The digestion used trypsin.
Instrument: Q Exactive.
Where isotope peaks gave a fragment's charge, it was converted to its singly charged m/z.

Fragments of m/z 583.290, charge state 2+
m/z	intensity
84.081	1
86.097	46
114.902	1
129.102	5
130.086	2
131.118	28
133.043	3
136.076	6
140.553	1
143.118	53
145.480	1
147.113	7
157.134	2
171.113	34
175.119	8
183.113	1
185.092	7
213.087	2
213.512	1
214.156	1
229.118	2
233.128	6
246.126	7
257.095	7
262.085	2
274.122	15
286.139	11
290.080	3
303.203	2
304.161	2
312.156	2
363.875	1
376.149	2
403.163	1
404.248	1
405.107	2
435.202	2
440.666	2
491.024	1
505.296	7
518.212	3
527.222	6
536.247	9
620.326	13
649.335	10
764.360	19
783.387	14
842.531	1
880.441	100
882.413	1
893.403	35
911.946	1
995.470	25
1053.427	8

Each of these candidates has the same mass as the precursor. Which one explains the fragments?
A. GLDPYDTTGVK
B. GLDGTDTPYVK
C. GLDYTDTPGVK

Option A, GLDPYDTTGVK. Matched b and y ions per candidate: 10 for A, 5 for B and 6 for C.

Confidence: 99%
Fragment ions:
mz,ion
84.08,Imm-K-NH3
86.10,Imm-L/I
129.10,y_1-H2O
130.09,y_1-NH3
136.08,Imm-Y
143.12,a_2
147.11,y_1
171.11,b_2
185.09,int DP-CO
213.09,int DP
229.12,int LD
286.14,b_3
303.20,y_3
376.15,int DPY
404.25,y_4
505.30,y_5
620.33,y_6
783.39,y_7
880.44,y_8
995.47,y_9